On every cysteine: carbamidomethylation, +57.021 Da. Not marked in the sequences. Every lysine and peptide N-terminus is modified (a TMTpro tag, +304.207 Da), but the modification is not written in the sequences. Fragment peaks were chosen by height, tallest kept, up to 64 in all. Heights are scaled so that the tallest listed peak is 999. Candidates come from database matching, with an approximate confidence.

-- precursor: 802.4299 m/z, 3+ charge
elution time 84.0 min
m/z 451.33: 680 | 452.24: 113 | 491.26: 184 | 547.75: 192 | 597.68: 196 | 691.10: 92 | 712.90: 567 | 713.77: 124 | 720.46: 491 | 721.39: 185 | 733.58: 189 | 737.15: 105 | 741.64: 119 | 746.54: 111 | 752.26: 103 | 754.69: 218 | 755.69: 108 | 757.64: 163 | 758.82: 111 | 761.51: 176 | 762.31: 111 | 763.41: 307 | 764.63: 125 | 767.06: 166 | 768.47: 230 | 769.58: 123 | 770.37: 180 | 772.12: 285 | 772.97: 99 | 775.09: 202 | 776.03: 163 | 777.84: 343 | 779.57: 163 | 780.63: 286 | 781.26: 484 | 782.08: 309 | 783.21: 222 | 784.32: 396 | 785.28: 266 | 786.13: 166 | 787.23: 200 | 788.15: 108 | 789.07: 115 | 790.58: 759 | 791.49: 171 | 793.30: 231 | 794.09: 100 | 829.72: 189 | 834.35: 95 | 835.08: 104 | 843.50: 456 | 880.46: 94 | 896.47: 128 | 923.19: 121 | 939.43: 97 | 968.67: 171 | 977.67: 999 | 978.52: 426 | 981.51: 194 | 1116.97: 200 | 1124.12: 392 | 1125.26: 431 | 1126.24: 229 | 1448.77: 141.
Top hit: KEDLSQDTCPGDK
Assignment confidence: firm, 99%
Formula: C83[13C]21H172N20[15N]6O35S | Backbone bonds with an ion: 5 of 12 | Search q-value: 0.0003 | From protein: Zinc finger protein 264 (ZNF264, O43296)
Peaks accounted for:
ion	m/z
y1	451.33
y1+i	452.24
y6(2+) or b3(2+)	491.26
b4(2+)	547.75
y10(2+) or b7(2+)	712.90
y4	720.46
y4+i	721.39
b8(2+)	763.41
y11(2+)	770.37
b9(2+)	843.50
y5	880.46
y6 or b3	981.51

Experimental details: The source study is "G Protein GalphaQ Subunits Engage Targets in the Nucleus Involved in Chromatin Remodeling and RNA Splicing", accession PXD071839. Taxonomy: Homo sapiens. Sample conditions: strain: HEK293A; material: cells; extract: streptavidin pulldown of biotinylated proteins; multiplexed conditions: Galphaq(Q209L)-TurboID, Galphaq(wild type)-TurboID, TurboID-CaaX control. Protease for the digest: trypsin. Peptides were fragmented with CID and the spectra were recorded on Orbitrap Fusion. Expect fragment mass errors of up to 0.5 m/z.